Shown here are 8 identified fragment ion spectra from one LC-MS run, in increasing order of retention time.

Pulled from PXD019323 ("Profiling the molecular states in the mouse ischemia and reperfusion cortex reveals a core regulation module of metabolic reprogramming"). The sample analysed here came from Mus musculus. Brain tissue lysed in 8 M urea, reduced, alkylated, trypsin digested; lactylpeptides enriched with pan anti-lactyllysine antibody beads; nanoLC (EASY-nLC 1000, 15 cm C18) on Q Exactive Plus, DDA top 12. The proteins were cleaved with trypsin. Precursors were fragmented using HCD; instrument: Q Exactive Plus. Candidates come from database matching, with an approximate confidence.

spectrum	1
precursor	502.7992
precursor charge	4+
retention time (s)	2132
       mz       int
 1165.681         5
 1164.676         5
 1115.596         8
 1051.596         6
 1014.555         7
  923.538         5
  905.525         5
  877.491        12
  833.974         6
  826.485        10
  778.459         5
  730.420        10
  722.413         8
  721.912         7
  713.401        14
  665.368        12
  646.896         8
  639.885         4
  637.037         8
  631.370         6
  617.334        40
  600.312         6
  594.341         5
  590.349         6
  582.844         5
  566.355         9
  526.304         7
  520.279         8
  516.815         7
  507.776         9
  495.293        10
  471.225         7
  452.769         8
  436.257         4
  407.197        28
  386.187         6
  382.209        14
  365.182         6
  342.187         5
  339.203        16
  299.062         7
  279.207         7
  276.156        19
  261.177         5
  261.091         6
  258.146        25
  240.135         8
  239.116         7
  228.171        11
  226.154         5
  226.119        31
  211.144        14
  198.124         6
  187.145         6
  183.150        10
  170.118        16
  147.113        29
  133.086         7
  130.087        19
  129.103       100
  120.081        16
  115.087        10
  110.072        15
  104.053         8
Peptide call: VKPQLLK[+86.0368]THFLPLMEK
Estimated confidence: 0.90
Modifications: hydroxyisobutyrylation on K7
Backbone bonds with an ion: 14 of 15
Organism: Mus musculus
Order not shown by the fragments: P3-Q4
Peak annotations: 147.113: y1 | 276.156: y2 | 407.197: y3 | 520.279: y4 | 617.334: y5 | 730.420: y6 | 877.491: y7 | 1014.555: y8 | 507.776: y8++ | 1115.596: y9 | 665.368: y10++ | 721.912: y11++ | 778.459: y12++ | 594.341: y14+++ | 637.037: y15+++ | 228.171: b2 | 639.885: b10++ | 129.103: y1-H2O | 130.087: y1-NH3 | 258.146: y2-H2O | 600.312: y5-NH3 | 713.401: y6-NH3 | 833.974: y13-NH3++ | 211.144: b2-NH3 | 436.257: b4-NH3 | 631.370: b10-NH3++ | 198.124: internal-PQ-CO | 226.119: internal-PQ | 226.154: internal-KP | 239.116: internal-TH | 261.091: internal-ME | 339.203: internal-PQL | 342.187: internal-PLM | 471.225: internal-PLME | 104.053: immonium M | 110.072: immonium H | 120.081: immonium F | 722.413: y11++ 13C

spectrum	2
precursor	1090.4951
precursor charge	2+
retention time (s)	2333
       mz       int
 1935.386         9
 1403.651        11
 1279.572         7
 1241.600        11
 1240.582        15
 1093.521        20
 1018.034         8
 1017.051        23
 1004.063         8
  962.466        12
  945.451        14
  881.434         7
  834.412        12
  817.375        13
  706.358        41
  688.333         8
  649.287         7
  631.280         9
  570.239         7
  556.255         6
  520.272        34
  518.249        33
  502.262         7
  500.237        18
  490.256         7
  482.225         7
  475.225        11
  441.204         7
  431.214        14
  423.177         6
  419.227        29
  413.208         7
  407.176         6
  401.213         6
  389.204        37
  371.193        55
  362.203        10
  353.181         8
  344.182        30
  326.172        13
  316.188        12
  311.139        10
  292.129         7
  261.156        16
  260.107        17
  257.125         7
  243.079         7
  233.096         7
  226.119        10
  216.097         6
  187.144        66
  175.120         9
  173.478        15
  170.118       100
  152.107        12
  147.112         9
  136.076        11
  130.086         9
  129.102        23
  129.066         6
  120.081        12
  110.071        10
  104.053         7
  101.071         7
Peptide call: SSK[+86.0368]EMQYFMQQWTGTNK
Estimated confidence: 0.90
Modifications: hydroxyisobutyrylation on K3
Backbone bonds with an ion: 14 of 16
Organism: Mus musculus
Order not shown by the fragments: S1-K3
Peak annotations: 147.112: y1 | 261.156: y2 | 362.203: y3 | 419.227: y4 | 520.272: y5 | 706.358: y6 | 834.412: y7 | 962.466: y8 | 1093.521: y9 | 1240.582: y10 | 1403.651: y11 | 389.204: b3 | 518.249: b4 | 649.287: b5 | 129.102: y1-H2O | 130.086: y1-NH3 | 401.213: y4-H2O | 502.262: y5-H2O | 688.333: y6-H2O | 817.375: y7-NH3 | 945.451: y8-NH3 | 371.193: b3-H2O | 500.237: b4-H2O | 631.280: b5-H2O | 490.256: a4 | 216.097: internal-TN | 257.125: internal-QQ | 260.107: internal-MQ | 292.129: internal-QY | 311.139: internal-YF | 316.188: internal-K[+86.0368]E-CO | 326.172: internal-K[+86.0368]E-H2O | 344.182: internal-K[+86.0368]E | 407.176: internal-FMQ | 431.214: internal-SK[+86.0368]E | 475.225: internal-K[+86.0368]EM | 570.239: internal-MQYF | 101.071: immonium Q | 104.053: immonium M | 120.081: immonium F | 136.076: immonium Y

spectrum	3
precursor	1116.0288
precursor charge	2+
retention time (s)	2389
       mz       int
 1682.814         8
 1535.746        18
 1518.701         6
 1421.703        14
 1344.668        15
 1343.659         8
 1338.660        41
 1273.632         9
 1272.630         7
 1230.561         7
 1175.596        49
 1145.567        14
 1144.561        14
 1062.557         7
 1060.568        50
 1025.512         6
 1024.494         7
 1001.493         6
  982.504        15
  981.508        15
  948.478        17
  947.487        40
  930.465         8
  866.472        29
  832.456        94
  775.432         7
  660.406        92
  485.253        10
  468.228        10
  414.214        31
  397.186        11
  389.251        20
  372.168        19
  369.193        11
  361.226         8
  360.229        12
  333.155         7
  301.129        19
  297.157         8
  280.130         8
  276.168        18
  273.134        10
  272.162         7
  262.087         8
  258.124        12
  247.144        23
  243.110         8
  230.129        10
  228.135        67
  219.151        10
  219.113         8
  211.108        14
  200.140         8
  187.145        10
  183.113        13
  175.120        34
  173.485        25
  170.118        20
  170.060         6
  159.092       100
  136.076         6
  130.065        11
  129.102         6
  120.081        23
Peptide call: LNWAFNM[+15.9949]YDLDGDGK[+86.0368]ITR
Estimated confidence: 0.90
Modifications: oxidation on M7 and hydroxyisobutyrylation on K15
Backbone bonds with an ion: 13 of 17
Organism: Mus musculus
Order not shown by the fragments: L1-N2, F5-M7, G14-K15
Peak annotations: 175.120: y1 | 276.168: y2 | 389.251: y3 | 660.406: y5 | 775.432: y6 | 832.456: y7 | 947.487: y8 | 1060.568: y9 | 1175.596: y10 | 1338.660: y11 | 228.135: b2 | 414.214: b3 | 485.253: b4 | 1421.703: y12-CH4SO | 1535.746: y13-CH4SO | 1682.814: y14-CH4SO | 211.108: b2-NH3 | 397.186: b3-NH3 | 468.228: b4-NH3 | 200.140: a2 | 219.113: internal-AF | 230.129: internal-WA-CO | 258.124: internal-WA | 262.087: internal-NM[+15.9949] | 272.162: internal-GK[+86.0368] | 273.134: internal-NW-CO | 301.129: internal-NW | 333.155: internal-AFN | 372.168: internal-NWA | 120.081: immonium F | 136.076: immonium Y | 159.092: immonium W

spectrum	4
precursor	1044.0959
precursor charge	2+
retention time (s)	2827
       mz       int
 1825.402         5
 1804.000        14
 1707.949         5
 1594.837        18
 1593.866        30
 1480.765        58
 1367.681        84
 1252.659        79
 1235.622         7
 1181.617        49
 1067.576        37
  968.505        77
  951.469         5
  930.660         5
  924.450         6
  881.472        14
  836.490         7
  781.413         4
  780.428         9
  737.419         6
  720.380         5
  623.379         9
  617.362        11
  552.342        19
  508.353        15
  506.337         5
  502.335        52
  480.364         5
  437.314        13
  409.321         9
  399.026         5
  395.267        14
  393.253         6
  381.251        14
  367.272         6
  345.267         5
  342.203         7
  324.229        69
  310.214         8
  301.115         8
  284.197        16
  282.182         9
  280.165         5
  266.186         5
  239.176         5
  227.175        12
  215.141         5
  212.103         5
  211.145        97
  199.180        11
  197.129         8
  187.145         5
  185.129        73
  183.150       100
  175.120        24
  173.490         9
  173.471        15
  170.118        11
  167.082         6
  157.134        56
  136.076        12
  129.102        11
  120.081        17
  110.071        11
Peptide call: AIVPILLDANVSTYDK[+86.0368]IR
Estimated confidence: 0.90
Modifications: hydroxyisobutyrylation on K16
Backbone bonds with an ion: 15 of 17
Organism: Mus musculus
Order not shown by the fragments: A1-I2, K16-I17
Peak annotations: 175.120: y1 | 502.335: y3 | 617.362: y4 | 780.428: y5 | 881.472: y6 | 968.505: y7 | 1067.576: y8 | 1181.617: y9 | 1252.659: y10 | 1367.681: y11 | 1480.765: y12 | 1593.866: y13 | 1804.000: y15 | 185.129: b2 | 284.197: b3 | 381.251: b4 | 1235.622: y10-NH3 | 266.186: b3-H2O | 157.134: a2 | 183.150: internal-PI-CO | 197.129: internal-VP | 199.180: internal-IL-CO | 211.145: internal-PI | 227.175: internal-IL | 301.115: internal-DAN | 310.214: internal-IVP | 324.229: internal-PIL | 342.203: internal-LLD | 437.314: internal-PILL | 552.342: internal-PILLD | 623.379: internal-PILLDA | 136.076: immonium Y

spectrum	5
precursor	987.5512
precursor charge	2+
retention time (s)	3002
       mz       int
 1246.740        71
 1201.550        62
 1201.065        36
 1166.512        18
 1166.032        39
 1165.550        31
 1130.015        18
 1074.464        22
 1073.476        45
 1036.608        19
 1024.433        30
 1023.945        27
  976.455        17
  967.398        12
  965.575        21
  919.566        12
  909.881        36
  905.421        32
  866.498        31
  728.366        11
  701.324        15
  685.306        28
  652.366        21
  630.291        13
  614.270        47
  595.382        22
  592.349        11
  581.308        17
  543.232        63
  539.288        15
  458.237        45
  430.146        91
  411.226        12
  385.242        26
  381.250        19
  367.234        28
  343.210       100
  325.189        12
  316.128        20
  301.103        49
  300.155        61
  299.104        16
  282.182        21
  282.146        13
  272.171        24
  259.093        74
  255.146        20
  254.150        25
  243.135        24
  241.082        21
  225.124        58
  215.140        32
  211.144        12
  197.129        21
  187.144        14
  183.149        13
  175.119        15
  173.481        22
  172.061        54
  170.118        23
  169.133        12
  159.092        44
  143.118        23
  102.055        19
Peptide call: ELGIWEPLAVK[+86.0368]LQTYK
Estimated confidence: 0.90
Modifications: hydroxyisobutyrylation on K11
Backbone bonds with an ion: 9 of 15
Organism: Mus musculus
Order not shown by the fragments: E1-L2, I4-E6, P7-L8, T14-K16
Peak annotations: 411.226: y3 | 539.288: y4 | 652.366: y5 | 866.498: y6 | 965.575: y7 | 1036.608: y8 | 1246.740: y10 | 243.135: b2 | 300.155: b3 | 728.366: b6 | 225.124: b2-H2O | 282.146: b3-H2O | 581.308: b5-H2O | 102.055: a1 | 215.140: a2 | 282.182: internal-PLA | 381.250: internal-PLAV | 595.382: internal-PLAVK[+86.0368] | 159.092: immonium W

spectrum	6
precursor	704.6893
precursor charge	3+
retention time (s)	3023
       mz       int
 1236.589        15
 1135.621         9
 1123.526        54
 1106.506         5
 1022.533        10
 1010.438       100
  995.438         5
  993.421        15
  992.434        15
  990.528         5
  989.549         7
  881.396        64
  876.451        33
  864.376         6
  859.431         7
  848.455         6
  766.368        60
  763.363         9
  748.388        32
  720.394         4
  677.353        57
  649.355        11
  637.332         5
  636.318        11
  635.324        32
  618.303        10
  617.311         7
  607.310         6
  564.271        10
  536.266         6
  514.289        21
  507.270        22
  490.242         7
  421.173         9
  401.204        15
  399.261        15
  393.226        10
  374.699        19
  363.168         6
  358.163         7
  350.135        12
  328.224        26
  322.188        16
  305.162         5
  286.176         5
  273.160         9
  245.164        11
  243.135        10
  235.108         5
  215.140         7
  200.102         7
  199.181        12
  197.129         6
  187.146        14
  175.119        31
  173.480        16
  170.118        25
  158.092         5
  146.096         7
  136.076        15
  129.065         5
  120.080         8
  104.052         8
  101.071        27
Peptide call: IK[+86.0368]ADYAQLLEDMQNAFR
Estimated confidence: 0.90
Modifications: hydroxyisobutyrylation on K2
Backbone bonds with an ion: 15 of 16
Organism: Mus musculus
Order not shown by the fragments: I1-K2
Peak annotations: 175.119: y1 | 322.188: y2 | 393.226: y3 | 507.270: y4 | 635.324: y5 | 766.368: y6 | 881.396: y7 | 1010.438: y8 | 1123.526: y9 | 328.224: b2 | 399.261: b3 | 514.289: b4 | 677.353: b5 | 748.388: b6 | 374.699: b6++ | 876.451: b7 | 158.092: y1-NH3 | 305.162: y2-NH3 | 490.242: y4-NH3 | 618.303: y5-NH3 | 864.376: y7-NH3 | 992.434: y8-H2O | 993.421: y8-NH3 | 1106.506: y9-NH3 | 859.431: b7-NH3 | 649.355: a5 | 720.394: a6 | 848.455: a7 | 200.102: internal-AQ | 215.140: internal-LE-CO | 235.108: internal-YA | 243.135: internal-LE | 286.176: internal-K[+86.0368]A | 350.135: internal-ADY | 358.163: internal-LED | 363.168: internal-YAQ | 401.204: internal-K[+86.0368]AD | 421.173: internal-ADYA | 564.271: internal-K[+86.0368]ADY | 101.071: immonium Q | 104.052: immonium M | 120.080: immonium F | 136.076: immonium Y

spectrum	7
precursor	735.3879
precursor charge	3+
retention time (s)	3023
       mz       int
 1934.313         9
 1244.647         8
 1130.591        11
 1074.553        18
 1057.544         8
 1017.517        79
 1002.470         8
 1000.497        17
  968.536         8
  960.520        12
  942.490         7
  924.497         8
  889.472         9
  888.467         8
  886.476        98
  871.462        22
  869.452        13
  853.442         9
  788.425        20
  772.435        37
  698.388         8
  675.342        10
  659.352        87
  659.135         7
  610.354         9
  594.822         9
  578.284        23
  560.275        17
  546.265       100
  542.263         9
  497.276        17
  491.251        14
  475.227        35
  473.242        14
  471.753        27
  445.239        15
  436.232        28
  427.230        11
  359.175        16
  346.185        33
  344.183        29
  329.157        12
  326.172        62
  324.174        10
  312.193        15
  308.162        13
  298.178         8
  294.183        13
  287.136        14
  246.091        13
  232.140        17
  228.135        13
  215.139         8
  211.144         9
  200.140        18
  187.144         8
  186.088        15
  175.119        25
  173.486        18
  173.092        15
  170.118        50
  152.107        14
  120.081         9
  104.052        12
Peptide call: EK[+86.0368]FSPLTANLMNLLAENGR
Estimated confidence: 0.85
Modifications: hydroxyisobutyrylation on K2
Backbone bonds with an ion: 17 of 18
Organism: Mus musculus
Order not shown by the fragments: E1-K2
Peak annotations: 175.119: y1 | 232.140: y2 | 346.185: y3 | 475.227: y4 | 546.265: y5 | 659.352: y6 | 772.435: y7 | 886.476: y8 | 1017.517: y9 | 1130.591: y10 | 1244.647: y11 | 344.183: b2 | 491.251: b3 | 578.284: b4 | 675.342: b5 | 788.425: b6 | 889.472: b7 | 445.239: b7++ | 1074.553: b9 | 329.157: y3-NH3 | 869.452: y8-NH3 | 1000.497: y9-NH3 | 326.172: b2-H2O | 473.242: b3-H2O | 560.275: b4-H2O | 871.462: b7-H2O | 436.232: b7-H2O++ | 942.490: b8-H2O | 471.753: b8-H2O++ | 173.092: internal-TA | 186.088: internal-AN | 187.144: internal-LT-CO | 200.140: internal-NL-CO | 211.144: internal-PL | 215.139: internal-LT | 228.135: internal-NL | 246.091: internal-MN | 287.136: internal-TAN | 294.183: internal-PLT-H2O | 298.178: internal-SPL | 312.193: internal-PLT | 359.175: internal-NLM | 497.276: internal-PLTAN | 610.354: internal-PLTANL | 104.052: immonium M | 120.081: immonium F

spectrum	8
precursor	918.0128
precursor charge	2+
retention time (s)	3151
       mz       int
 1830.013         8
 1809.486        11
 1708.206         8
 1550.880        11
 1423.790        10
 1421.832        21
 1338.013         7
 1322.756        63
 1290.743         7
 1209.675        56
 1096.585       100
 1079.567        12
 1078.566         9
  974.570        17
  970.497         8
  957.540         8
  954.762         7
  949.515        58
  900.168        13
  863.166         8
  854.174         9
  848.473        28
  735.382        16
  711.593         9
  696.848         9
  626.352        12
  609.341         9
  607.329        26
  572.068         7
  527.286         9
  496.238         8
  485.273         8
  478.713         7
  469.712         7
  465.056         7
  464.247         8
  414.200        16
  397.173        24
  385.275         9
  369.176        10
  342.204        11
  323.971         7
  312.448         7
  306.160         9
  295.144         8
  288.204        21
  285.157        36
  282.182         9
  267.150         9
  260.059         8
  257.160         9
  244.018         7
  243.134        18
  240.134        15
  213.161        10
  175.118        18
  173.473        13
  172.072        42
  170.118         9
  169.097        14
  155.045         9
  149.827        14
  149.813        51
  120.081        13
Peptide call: GNLEVLLFTIQSK[+86.0368]MR
Estimated confidence: 0.90
Modifications: hydroxyisobutyrylation on K13
Backbone bonds with an ion: 12 of 14
Organism: Mus musculus
Order not shown by the fragments: G1-N2, S12-K13
Peak annotations: 175.118: y1 | 306.160: y2 | 607.329: y4 | 735.382: y5 | 848.473: y6 | 949.515: y7 | 1096.585: y8 | 1209.675: y9 | 1322.756: y10 | 1421.832: y11 | 1550.880: y12 | 172.072: b2 | 285.157: b3 | 414.200: b4 | 626.352: b6 | 1078.566: y8-H2O | 1079.567: y8-NH3 | 155.045: b2-NH3 | 267.150: b3-H2O | 397.173: b4-NH3 | 496.238: b5-NH3 | 257.160: a3 | 213.161: internal-VL | 243.134: internal-LE | 342.204: internal-LEV | 120.081: immonium F